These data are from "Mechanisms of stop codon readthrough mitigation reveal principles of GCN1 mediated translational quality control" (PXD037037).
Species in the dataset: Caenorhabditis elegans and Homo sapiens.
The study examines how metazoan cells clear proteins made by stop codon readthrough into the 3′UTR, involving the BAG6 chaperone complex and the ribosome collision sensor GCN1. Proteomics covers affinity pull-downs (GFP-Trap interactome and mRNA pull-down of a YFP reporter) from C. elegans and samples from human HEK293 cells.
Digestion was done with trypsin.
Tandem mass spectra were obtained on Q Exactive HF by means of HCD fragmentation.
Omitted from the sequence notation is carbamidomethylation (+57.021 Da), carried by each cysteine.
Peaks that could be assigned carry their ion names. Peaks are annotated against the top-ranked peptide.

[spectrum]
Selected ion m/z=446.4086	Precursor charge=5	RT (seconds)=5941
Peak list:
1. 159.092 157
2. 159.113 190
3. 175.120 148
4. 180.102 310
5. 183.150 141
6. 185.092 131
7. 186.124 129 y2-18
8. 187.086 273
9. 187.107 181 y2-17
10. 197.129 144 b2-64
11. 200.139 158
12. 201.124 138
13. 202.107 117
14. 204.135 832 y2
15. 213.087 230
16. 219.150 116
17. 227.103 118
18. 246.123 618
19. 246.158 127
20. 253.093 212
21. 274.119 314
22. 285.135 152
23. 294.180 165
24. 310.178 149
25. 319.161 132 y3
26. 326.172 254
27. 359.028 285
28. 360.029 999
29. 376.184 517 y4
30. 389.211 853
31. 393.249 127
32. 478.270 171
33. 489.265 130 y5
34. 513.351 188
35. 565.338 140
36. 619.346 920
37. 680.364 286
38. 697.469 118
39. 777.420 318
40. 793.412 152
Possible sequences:
- LM(ox)DEVHDVFHFHDTLGDGK	low
Precursor neutral mass: 2227.007 Da